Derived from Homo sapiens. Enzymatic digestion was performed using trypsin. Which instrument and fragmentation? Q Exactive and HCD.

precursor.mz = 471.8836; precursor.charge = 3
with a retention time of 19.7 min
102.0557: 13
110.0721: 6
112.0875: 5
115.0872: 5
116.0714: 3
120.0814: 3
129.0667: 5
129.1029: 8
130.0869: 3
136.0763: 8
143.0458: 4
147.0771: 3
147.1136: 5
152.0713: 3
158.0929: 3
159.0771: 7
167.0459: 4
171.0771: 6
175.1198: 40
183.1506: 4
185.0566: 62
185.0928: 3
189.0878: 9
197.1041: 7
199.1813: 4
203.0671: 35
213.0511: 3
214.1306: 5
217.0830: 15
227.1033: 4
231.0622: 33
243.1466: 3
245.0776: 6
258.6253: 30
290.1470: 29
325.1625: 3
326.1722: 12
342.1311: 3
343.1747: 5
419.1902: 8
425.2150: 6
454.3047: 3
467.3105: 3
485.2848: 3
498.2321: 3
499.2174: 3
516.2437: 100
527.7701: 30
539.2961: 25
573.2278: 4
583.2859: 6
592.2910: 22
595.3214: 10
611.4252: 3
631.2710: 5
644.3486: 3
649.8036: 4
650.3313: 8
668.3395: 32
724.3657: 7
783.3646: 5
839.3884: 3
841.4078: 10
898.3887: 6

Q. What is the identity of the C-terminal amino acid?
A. That is arginine (R).

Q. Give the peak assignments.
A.
- y1, 175.1198
- y2, 290.1470
- y3, 419.1902
- y4, 516.2437
- y4 2+, 258.6253
- y5, 631.2710
- y7, 841.4078
- y9 2+, 527.7701
- y10 2+, 592.2910
- y11 2+, 649.8036
- b2, 231.0622
- b5, 573.2278
- b7, 783.3646
- b8, 898.3887
- b9 2+, 498.2321
- y1-NH3, 158.0929
- y4-NH3, 499.2174
- y10-H2O 2+, 583.2859
- b2-H2O, 213.0511
- a2, 203.0671
- internal GR, 214.1306
- internal DE-CO, 217.0830
- internal PE, 227.1033
- internal DE, 245.0776
- internal EGR-H2O, 325.1625
- internal PLD, 326.1722
- internal DPE, 342.1311
- internal EGR, 343.1747
- immonium E, 102.0557
- immonium R-NH3, 112.0875

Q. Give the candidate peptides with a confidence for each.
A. DDEGRPLDPEDR
ID confidence: almost certain, 99%

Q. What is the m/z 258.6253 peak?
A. Identity of m/z 258.6253: y4 2+ - the last 4 residues (PEDR), charge 2+.

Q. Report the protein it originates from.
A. UV-stimulated scaffold protein A (UVSSA, Q2YD98), residues 595 to 606.